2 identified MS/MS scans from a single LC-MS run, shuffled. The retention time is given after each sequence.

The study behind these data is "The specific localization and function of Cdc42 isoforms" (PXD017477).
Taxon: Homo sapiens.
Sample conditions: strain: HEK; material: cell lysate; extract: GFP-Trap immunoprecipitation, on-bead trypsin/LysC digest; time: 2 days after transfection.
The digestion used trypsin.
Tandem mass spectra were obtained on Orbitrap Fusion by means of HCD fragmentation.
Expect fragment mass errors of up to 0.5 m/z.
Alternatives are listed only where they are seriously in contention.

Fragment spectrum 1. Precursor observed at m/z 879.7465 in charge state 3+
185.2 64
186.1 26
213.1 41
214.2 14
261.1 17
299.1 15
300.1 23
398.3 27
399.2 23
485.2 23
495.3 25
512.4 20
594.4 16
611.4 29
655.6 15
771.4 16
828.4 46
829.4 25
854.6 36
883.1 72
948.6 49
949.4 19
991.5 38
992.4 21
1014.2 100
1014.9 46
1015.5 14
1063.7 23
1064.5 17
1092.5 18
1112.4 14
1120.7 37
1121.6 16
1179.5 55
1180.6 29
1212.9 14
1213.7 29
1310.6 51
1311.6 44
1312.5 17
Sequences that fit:
1) VLGQNVMMGPNSVMSTYGSQASHNK (confidence 0.99)
Identified fragments: 185.2 a2 | 213.1 b2 | 261.1 y2 | 398.3 y3 or b4 | 485.2 y4 | 495.3 b5-NH3 | 512.4 b5 | 594.4 b6-NH3 | 611.4 b6 | 655.6 b13-H2O 2+ or y12 2+ | 771.4 y7 | 828.4 y8 | 829.4 y8 13C | 854.6 y16 2+ | 883.1 y17 2+ | 948.6 y18 2+ | 991.5 y9 | 992.4 y9 13C | 1014.2 y19 2+ | 1063.7 y20 2+ | 1092.5 y10 | 1120.7 b22 2+ or y21 2+ | 1179.5 y11 | 1180.6 y11 13C | 1212.9 y23 2+ | 1310.6 y12 | 1311.6 y12 13C
Eluted at 55.7 min

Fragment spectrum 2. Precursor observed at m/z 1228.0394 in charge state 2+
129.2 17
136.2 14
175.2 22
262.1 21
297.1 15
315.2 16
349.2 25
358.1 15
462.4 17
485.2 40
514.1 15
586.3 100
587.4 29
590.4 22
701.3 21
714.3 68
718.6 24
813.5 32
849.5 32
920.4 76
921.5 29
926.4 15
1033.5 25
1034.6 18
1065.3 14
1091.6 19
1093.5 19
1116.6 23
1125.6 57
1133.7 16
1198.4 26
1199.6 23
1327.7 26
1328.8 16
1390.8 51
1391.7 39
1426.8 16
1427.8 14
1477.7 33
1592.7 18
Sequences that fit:
1) GVQGGDSMMDSPEMIAMQQLSSR (confidence 0.99)
Identified fragments: 129.2 a2 | 175.2 y1 | 262.1 y2 | 349.2 y3 | 462.4 y4 | 514.1 b6 | 590.4 y5 | 714.3 b8-H2O | 718.6 y6 | 849.5 y7 | 920.4 y8 | 921.5 y8 13C | 1033.5 y9 | 1034.6 y9 13C | 1199.6 y22 2+ | 1390.8 y12 | 1391.7 y12 13C | 1477.7 y13 | 1592.7 y14
Eluted at 85.3 min